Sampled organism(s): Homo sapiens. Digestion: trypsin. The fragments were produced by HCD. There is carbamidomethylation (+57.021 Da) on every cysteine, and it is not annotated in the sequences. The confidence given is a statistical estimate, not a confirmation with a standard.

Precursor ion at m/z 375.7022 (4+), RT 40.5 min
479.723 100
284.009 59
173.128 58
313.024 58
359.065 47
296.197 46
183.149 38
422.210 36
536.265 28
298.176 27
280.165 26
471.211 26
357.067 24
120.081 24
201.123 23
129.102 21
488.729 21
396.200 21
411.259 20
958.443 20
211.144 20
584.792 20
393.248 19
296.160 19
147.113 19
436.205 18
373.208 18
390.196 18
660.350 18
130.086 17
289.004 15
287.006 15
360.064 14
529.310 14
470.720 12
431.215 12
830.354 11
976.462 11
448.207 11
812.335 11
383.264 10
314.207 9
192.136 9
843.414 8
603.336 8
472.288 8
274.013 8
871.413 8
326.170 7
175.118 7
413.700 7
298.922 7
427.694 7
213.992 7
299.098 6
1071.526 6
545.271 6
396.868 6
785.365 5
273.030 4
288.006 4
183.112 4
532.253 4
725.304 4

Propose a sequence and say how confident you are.
ISIPLDSNMRPEK
Match confidence: very high

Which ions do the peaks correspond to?
y8-H2O^2+: 479.72
a2: 173.13
b3-H2O: 296.20
int(IP-CO): 183.15
y7-H2O^2+: 422.21
y9-H2O^2+: 536.27
int(SIP): 298.18
int(SIP-H2O): 280.17
b2: 201.12
y1-H2O: 129.10
y8^2+: 488.73
y10^3+: 396.20
b4: 411.26
y8-H2O: 958.44
int(IP): 211.14
y10-H2O^2+: 584.79
b4-H2O: 393.25
y1: 147.11
y3: 373.21
y5: 660.35
y1-NH3: 130.09
y4: 529.31
y7^2+: 431.22
a4: 383.26
b3: 314.21
y7-H2O: 843.41
int(PLD): 326.17
y9-H2O: 1071.53
y9^2+: 545.27
b2-H2O: 183.11

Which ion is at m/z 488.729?
m/z: 488.729 | Ion: y8^2+ | Description: the last 8 residues (DSNMRPEK), charge 2+